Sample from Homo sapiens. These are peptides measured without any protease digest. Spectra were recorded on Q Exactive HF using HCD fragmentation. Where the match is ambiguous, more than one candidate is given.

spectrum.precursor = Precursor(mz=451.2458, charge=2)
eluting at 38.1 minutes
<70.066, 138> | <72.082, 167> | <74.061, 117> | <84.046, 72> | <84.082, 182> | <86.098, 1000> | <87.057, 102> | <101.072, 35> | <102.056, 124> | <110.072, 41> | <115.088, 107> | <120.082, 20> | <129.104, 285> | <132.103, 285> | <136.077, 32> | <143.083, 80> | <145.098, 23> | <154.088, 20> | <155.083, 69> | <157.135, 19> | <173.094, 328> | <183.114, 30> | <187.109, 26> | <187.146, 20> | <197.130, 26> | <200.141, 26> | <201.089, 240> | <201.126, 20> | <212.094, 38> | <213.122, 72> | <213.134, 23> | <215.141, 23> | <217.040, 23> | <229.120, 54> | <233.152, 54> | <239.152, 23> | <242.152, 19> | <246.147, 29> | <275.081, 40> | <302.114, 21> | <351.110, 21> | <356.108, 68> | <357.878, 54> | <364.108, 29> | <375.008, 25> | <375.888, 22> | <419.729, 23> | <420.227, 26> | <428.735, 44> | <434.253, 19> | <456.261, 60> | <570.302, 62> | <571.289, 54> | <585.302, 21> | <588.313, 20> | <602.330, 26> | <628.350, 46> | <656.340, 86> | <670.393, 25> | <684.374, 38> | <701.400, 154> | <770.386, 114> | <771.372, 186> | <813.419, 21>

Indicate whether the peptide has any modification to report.
No, there is none to report.

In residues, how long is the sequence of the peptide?
8 amino acid residues.

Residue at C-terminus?
Leucine or isoleucine, written L/I.

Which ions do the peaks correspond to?
* 72.082 = immonium V
* 84.046 = immonium E-18
* 86.098 = immonium L/I
* 87.057 = immonium N
* 102.056 = immonium E
* 132.103 = y1
* 173.094 = a2
* 201.089 = b2
* 229.120 = y2-17
* 246.147 = y2
* 456.261 = b4
* 585.302 = y5-17
* 602.330 = y5
* 628.350 = a6
* 656.340 = b6
* 684.374 = y6-17
* 701.400 = y6
* 770.386 = b7
* 813.419 = y7-17

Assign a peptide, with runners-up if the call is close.
AEVRAENL
Chance of being right: 99%

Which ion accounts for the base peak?
The identity of the m/z 86.098 peak is immonium L/I: the immonium ion of leucine or isoleucine.